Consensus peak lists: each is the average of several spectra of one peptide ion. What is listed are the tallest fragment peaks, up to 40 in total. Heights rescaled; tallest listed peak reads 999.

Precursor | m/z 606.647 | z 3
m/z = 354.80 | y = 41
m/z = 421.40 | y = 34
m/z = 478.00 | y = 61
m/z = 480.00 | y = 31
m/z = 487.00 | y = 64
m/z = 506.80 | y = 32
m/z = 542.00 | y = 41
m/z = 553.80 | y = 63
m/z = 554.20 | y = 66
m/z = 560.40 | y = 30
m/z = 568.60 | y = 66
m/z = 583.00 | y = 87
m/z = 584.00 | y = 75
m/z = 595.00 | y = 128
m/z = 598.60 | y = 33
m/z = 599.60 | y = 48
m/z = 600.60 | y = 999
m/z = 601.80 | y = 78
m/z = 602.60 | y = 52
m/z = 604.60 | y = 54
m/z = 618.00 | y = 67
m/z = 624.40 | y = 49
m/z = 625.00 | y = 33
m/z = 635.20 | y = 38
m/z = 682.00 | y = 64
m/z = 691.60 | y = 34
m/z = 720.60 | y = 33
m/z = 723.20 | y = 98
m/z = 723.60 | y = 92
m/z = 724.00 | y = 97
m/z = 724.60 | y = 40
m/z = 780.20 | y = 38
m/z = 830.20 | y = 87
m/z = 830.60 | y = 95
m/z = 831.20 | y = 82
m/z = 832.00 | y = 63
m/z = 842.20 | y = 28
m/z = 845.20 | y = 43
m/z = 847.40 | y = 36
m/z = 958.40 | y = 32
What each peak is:
- y4, 583.00
- parent-H2O^3, 600.60
- y5, 682.00
- y11^2, 723.20
- y13^2, 830.60
- y6, 845.20
- y7, 958.40
Leading candidate: SATIYNPIIYVFM[+15.9949]NR (prob. 0.99)
Modifications: oxidation on M13
Molecular formula: C84H128N20O23S
Explained intensity: 44%
Bonds covered: 6 of 14

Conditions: The sample material stems from Danio rerio. Peptides were fragmented with CID. Expect fragment mass errors of up to 0.5 m/z.